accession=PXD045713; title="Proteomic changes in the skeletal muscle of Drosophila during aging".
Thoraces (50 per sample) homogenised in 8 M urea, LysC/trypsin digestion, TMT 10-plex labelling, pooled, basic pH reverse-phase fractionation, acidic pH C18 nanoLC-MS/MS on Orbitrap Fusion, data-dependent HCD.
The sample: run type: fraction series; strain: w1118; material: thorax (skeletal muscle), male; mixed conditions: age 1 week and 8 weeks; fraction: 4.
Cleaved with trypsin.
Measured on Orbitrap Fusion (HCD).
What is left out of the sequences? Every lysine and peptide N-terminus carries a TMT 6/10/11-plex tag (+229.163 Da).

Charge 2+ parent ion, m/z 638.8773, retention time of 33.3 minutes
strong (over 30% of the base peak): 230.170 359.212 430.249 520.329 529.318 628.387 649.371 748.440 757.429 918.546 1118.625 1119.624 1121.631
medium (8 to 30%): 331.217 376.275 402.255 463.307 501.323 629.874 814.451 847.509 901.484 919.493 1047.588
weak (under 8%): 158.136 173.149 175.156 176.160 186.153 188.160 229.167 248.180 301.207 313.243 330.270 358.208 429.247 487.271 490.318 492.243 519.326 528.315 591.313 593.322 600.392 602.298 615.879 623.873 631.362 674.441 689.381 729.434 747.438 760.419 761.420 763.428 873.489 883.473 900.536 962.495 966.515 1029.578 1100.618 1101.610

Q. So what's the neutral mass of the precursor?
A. 1275.740 Da, from (m/z − 1.00728) × 2.

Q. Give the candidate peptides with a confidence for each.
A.
- EAVVEGSK: near certain

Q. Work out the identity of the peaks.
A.
  230.17 cleaved tag
  529.32 b3
  430.25 b2
  520.33 y3
  359.21 b1
  748.44 y5
  649.37 y4
  628.39 b4
  757.43 b5
  918.55 y7
  331.22 a1
  847.51 y6
  376.28 y1
  501.32 a3
  402.26 a2
  463.31 y2
  629.87 p-H2O 2+
  814.45 b6
  901.48 b7
  631.36 y4-H2O
  729.43 a5
  600.39 a4
  873.49 a7
  900.54 y7-H2O
  883.47 b7-H2O

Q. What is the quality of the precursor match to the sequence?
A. Against the calculated m/z of 638.8793, the error is -3.1 ppm.

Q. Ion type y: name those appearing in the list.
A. y1, y2, y3, y4, y5, y6 and y7.